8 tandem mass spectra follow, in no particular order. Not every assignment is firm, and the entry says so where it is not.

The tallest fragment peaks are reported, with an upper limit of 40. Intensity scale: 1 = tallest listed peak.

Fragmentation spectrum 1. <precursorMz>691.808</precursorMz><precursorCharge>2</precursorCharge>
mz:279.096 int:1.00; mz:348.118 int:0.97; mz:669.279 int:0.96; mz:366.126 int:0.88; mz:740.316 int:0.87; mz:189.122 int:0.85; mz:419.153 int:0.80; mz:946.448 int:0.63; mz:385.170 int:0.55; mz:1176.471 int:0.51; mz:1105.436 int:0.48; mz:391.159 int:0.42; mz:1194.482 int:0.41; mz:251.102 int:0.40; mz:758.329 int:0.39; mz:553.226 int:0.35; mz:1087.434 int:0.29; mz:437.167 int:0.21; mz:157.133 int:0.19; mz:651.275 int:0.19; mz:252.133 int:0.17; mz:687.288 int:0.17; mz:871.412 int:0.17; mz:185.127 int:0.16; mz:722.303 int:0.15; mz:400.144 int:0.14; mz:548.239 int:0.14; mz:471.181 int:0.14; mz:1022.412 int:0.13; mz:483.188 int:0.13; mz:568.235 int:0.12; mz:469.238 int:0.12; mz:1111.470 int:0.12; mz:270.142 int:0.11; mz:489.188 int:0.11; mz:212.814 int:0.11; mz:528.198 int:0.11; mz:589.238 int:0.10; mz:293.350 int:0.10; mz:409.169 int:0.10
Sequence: YDSAPATDGSGTALG
Reliability: strong
Modifications: none
Calculated monoisotopic mass: 1381.5998 Da
Backbone bonds with an ion: 5 of 14
Residues whose order the peaks leave open: Y1-D2, P5-G11, T12-A13, L14-G15
Interpreted peaks: 157.133 = internal AL-CO; 185.127 = internal AL; 189.122 = y2; 251.102 = a2; 252.133 = internal PAT-H2O; 270.142 = internal PAT; 279.096 = b2; 348.118 = b3-H2O; 366.126 = b3; 385.170 = internal PATD; 409.169 = a4; 419.153 = b4-H2O; 437.167 = b4; 946.448 = y11; 1022.412 = b11; 1105.436 = b12-H2O; 1176.471 = b13-H2O; 1194.482 = b13

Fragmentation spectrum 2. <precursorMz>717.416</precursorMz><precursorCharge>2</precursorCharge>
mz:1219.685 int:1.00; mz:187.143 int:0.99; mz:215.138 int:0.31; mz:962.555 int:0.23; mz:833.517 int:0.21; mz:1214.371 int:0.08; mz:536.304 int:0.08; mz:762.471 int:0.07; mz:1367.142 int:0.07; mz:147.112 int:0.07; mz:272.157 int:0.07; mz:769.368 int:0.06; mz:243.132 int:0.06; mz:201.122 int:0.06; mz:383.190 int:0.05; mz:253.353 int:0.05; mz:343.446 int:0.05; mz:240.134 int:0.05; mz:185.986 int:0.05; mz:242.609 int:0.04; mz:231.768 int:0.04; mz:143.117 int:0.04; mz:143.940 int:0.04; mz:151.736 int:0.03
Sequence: TLGSLEALLEFLK
Reliability: very strong
Modifications: none
Calculated monoisotopic mass: 1432.8177 Da
Backbone bonds with an ion: 7 of 12
Residues whose order the peaks leave open: T1-L2, S4-L5, E10-L12
Interpreted peaks: 147.112 = y1; 187.143 = a2; 201.122 = internal SL; 215.138 = b2; 243.132 = internal LE; 272.157 = b3; 536.304 = y4; 762.471 = y6; 833.517 = y7; 962.555 = y8; 1219.685 = y11

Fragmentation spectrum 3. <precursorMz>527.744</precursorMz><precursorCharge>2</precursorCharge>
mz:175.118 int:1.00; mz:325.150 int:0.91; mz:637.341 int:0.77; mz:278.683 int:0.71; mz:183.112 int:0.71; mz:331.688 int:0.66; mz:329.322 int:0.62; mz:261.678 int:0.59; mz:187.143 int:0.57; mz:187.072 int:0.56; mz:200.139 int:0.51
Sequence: unidentified

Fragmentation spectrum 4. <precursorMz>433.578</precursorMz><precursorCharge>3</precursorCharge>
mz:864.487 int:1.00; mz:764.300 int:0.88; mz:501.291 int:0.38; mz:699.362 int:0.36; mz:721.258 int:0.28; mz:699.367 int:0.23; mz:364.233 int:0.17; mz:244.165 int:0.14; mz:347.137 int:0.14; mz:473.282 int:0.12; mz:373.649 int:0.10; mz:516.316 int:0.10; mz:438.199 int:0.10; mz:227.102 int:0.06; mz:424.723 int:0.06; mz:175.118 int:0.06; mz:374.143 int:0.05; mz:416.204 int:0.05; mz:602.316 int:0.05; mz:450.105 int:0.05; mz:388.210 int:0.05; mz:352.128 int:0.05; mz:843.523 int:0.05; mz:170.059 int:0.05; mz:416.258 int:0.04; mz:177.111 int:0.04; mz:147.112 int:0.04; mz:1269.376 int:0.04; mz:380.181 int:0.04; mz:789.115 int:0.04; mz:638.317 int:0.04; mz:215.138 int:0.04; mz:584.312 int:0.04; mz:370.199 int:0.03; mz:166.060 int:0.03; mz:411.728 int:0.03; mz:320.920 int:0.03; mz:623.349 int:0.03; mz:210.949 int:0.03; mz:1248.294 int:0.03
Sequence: IHLHVPEGATPK
Reliability: very strong
Modifications: none
Calculated monoisotopic mass: 1297.7143 Da
Backbone bonds with an ion: 6 of 11
Residues whose order the peaks leave open: I1-L3, E7-T10
Interpreted peaks: 147.112 = y1; 244.165 = y2; 364.233 = b3; 388.210 = internal HLH; 501.291 = b4; 602.316 = y6; 699.367 = y7

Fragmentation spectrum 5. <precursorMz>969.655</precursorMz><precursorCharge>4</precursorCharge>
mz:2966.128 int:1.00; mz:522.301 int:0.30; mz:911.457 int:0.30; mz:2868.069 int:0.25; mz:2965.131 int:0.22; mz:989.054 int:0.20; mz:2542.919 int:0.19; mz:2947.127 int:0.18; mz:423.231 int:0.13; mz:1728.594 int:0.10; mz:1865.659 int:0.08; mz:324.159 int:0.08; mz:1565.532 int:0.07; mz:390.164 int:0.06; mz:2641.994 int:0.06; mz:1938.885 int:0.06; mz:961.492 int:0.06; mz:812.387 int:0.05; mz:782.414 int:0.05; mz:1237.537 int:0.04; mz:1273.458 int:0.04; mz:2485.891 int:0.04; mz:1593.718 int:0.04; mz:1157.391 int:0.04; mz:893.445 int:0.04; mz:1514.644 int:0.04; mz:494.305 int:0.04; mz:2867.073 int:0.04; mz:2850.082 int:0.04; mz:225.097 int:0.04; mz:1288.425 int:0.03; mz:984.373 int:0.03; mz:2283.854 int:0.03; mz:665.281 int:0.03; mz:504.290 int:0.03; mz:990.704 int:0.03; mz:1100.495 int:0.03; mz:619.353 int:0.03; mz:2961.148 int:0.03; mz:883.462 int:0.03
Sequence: HSVVVPYEPPEVGSDCTTIHYNYMCNS[Dehydrated]SCM[Oxidation]GGMNR
Reliability: very weak
Could also be: HSVVVPYEPPEVGSDCTTIHYNYMCNSS[Dehydrated]CM[Oxidation]GGMNR [very weak]; HSVVVPYEPPEVGSDCTTIHYNYMCNS[Dehydrated]SCMGGM[Oxidation]NR [very weak]; HSVVVPYEPPEVGSDCTTIHYNYM[Oxidation]CNS[Dehydrated]SCMGGMNR [very weak]
Interpreted peaks (best match): 225.097 = b2; 390.164 = internal PYE; 423.231 = b4; 494.305 = a5; 504.290 = b5-H2O; 522.301 = b5; 619.353 = b6; 782.414 = b7; 883.462 = a8; 893.445 = b8-H2O; 911.457 = b8; 989.054 = y27^3; 1157.391 = y11; 1288.425 = y12; 1565.532 = y14; 1728.594 = y15; 1865.659 = y16; 2283.854 = y20; 2485.891 = y22; 2542.919 = y23; 2641.994 = y24; 2850.082 = y26-H2O; 2868.069 = y26; 2947.127 = y27-H2O; 2965.131 = y27

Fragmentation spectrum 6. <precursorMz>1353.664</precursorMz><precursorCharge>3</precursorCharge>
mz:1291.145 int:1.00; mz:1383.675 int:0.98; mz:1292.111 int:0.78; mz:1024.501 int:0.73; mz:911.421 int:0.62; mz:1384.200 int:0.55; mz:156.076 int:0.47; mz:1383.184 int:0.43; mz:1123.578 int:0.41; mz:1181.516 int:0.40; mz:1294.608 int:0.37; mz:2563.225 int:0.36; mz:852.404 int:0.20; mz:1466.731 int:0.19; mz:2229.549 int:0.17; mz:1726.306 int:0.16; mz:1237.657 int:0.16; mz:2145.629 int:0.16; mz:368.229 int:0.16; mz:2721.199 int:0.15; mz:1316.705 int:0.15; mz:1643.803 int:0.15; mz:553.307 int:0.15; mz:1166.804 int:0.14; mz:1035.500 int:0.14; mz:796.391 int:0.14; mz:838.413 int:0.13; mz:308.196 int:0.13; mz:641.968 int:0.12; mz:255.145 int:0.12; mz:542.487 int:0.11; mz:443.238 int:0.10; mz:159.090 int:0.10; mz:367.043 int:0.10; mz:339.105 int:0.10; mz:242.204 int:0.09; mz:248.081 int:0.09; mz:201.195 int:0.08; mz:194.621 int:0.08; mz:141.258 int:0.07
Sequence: LWESMSTQAFLPSPPLPSDMLTYTELVLDDQGQLVH
Reliability: strong
Modifications: none
Calculated monoisotopic mass: 4057.9693 Da
Backbone bonds with an ion: 12 of 35
Residues whose order the peaks leave open: L1-F10, P12-S13, P14-Y23, T24-L26, D30-Q31, G32-Q33
Interpreted peaks: 156.076 = y1; 159.090 = imm W; 255.145 = y2; 308.196 = internal PPL; 368.229 = y3; 553.307 = y5; 796.391 = y7; 911.421 = y8; 1024.501 = y9; 1123.578 = y10; 1181.516 = b10; 1291.145 = y23^2; 1294.608 = b11; 1383.184 = y25^2; 1383.675 = y25^2 iso1; 1466.731 = y13; 2563.225 = y23-H2O

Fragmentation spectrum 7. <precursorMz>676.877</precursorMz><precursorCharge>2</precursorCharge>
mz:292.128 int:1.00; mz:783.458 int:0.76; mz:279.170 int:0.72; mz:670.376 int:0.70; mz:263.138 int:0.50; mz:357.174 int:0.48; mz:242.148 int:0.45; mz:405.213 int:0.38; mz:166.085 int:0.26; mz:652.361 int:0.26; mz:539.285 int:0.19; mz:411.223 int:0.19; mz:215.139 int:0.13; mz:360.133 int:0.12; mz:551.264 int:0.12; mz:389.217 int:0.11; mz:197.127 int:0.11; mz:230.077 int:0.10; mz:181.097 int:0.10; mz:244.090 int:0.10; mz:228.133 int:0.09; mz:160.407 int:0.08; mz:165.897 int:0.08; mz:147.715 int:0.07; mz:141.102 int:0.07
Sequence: IQDLSLLYQLF
Reliability: very strong
Modifications: none
Calculated monoisotopic mass: 1351.7388 Da
Backbone bonds with an ion: 6 of 10
Residues whose order the peaks leave open: I1-Q2, L4-L6, Y8-Q9
Interpreted peaks: 166.085 = y1; 242.148 = b2; 244.090 = internal QD; 279.170 = y2; 292.128 = internal YQ; 357.174 = b3; 389.217 = y3-H2O; 405.213 = internal LYQ; 539.285 = b5-H2O; 652.361 = b6-H2O; 670.376 = b6; 783.458 = b7

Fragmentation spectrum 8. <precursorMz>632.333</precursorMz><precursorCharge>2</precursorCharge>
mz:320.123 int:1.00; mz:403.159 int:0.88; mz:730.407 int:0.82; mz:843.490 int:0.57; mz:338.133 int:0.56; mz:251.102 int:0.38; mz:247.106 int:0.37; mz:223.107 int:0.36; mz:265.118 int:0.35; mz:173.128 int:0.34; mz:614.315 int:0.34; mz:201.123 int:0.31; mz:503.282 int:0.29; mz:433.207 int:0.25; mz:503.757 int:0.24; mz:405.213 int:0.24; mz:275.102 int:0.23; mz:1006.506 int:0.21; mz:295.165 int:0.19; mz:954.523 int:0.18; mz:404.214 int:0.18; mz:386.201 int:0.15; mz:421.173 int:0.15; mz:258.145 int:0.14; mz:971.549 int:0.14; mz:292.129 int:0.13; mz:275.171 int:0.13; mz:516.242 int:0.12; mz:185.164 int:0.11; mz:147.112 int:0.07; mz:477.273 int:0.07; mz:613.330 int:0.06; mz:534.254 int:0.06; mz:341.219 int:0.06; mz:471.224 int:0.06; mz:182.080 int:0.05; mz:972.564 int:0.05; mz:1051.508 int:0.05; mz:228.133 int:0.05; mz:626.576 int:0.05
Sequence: EYQLVQVEQK
Reliability: very strong
Modifications: none
Calculated monoisotopic mass: 1262.6507 Da
Backbone bonds with an ion: 7 of 9
Residues whose order the peaks leave open: E1-Y2, V5-Q6
Interpreted peaks: 147.112 = y1; 228.133 = internal VQ; 258.145 = y2-NH3; 265.118 = a2; 275.102 = b2-H2O; 275.171 = y2; 292.129 = internal YQ; 341.219 = internal QLV; 386.201 = y3-H2O; 403.159 = b3-H2O; 404.214 = y3; 405.213 = internal YQL; 421.173 = b3; 477.273 = y8-H2O^2; 503.282 = y4; 516.242 = b4-H2O; 534.254 = b4; 613.330 = y5-H2O; 614.315 = y5-NH3; 730.407 = y6; 843.490 = y7; 954.523 = y8-NH3; 971.549 = y8

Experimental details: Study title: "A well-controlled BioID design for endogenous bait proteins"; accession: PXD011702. Taxonomy: Homo sapiens. HCT116 cells, doxorubicin 1 µM and biotin 50 µM for 24 h, RIPA lysis, streptavidin bead enrichment of biotinylated proteins, on-bead trypsin digestion, label-free LC-MS/MS on Q Exactive (HCD). Digestion protease: trypsin. Instrument used: Q Exactive. These are deconvoluted peaks, so an ion of higher charge, the precursor included, can appear at its 1+ m/z.